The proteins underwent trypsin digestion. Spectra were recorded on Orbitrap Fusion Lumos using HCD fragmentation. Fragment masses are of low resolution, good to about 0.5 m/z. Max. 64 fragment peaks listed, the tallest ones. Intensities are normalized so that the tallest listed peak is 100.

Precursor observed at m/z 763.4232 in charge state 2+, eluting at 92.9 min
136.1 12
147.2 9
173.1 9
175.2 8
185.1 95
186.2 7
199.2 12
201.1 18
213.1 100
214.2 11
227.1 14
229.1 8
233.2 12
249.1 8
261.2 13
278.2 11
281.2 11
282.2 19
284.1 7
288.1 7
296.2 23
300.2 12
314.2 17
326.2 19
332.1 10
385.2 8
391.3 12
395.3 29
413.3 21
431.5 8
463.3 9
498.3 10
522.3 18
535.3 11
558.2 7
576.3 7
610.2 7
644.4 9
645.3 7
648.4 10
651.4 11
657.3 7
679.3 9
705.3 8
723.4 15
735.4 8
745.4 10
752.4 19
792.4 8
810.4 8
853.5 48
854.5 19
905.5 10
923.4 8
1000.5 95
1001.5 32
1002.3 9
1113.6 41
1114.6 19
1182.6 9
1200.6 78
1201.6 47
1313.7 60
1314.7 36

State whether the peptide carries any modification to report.
No.

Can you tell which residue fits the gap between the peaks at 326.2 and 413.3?
The gap equals 87.1 and corresponds to serine (S), which has a residue mass of 87.0.

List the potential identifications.
VLLSLFTTEMLMK
Certainty: 99%

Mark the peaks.
y1 147.2, a2 185.1, b2 213.1, y2-17 261.2, y2 278.2, b3 326.2, a4 385.2, y3 391.3, b4-18 395.3, b4 413.3, a5 498.3, y4 522.3, y11-18(2+) 648.4, y5 651.4, y11(2+) 657.3, y6-17 735.4, y6 752.4, y7 853.5, y7 isotope 854.5, y8 1000.5, y8 isotope 1001.5, y9 1113.6, y9 isotope 1114.6, y10-18 1182.6, y10 1200.6, y10 isotope 1201.6, y11 1313.7, y11 isotope 1314.7

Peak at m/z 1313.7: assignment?
The signal at m/z 1313.7 corresponds to y11, namely the last 11 residues (LSLFTTEMLMK), charge 1+.

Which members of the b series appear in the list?
b2, b3 and b4.